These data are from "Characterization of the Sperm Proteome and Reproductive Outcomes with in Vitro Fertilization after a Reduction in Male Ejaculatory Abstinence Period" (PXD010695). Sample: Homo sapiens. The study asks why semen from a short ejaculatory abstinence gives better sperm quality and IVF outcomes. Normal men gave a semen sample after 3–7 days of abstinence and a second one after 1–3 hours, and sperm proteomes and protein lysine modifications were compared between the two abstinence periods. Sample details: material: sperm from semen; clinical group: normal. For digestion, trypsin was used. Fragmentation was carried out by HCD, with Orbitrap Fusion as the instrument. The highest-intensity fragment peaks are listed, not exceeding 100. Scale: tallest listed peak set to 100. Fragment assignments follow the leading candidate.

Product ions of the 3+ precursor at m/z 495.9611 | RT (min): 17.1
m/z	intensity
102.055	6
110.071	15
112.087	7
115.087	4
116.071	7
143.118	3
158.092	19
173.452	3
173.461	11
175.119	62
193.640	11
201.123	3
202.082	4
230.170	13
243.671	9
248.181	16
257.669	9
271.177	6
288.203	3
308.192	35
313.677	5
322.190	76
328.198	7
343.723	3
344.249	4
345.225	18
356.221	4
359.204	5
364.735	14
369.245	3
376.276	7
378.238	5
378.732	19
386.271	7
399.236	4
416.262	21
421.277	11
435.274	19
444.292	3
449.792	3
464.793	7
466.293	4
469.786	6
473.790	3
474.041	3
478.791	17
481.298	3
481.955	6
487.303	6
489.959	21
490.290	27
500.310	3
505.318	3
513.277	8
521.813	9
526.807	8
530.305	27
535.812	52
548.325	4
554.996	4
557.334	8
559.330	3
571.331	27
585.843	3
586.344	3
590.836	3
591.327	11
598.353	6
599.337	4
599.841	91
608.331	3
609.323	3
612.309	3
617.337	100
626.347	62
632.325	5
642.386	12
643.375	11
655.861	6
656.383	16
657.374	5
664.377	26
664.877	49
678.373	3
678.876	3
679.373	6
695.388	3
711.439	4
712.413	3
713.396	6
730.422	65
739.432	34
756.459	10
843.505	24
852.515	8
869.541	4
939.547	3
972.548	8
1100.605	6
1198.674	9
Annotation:
175.119 → y1 +R
288.203 → y2 +L
345.225 → y3 +G
416.262 → y4 +A
530.305 → y5 +N
617.337 → y6 +S
730.422 → y7 +L
843.505 → y8 +I
972.548 → y9 +E
1100.605 → y10 +Q
386.271 → b1 +[TMT6plex]-R
193.640 → b1(2+)
257.669 → b2(2+) +Q
643.375 → b3 +E
322.190 → b3(2+)
756.459 → b4 +I
378.732 → b4(2+)
869.541 → b5 +L
435.274 → b5(2+)
478.791 → b6(2+) +S
535.812 → b7(2+) +N
571.331 → b8(2+) +A
1198.674 → b9 +G
599.841 → b9(2+)
656.383 → b10(2+) +L
158.092 → y1-17
271.177 → y2-17
328.198 → y3-17
399.236 → y4-17
513.277 → y5-17
712.413 → y7-18
713.396 → y7-17
626.347 → b3-17
313.677 → b3-17(2+)
739.432 → b4-17
852.515 → b5-17
939.547 → b6-17
469.786 → b6-18(2+)
526.807 → b7-18(2+)
590.836 → b9-18(2+)
591.327 → b9-17(2+)
489.959 → p-18(3+)
490.290 → p-17(3+)
201.123 → int(LS)
202.082 → int(SN)
356.221 → int(EIL)
102.055 → imm(E)
112.087 → imm(R-17)
230.170 → tag ion
Ranking:
1) [TMT6plex]-RQEILSNAGLR (99%)
Molecular formula: C60[13C]4H113N20[15N]O19
Theoretical neutral mass: 1484.8626 Da
Source protein: Probable bifunctional dTTP/UTP pyrophosphatase/methyltransferase protein (ASMTL, O95671)
Protein's organism: Homo sapiens
Observed mass: 1484.861 Da
Order not fixed by the main ion series: none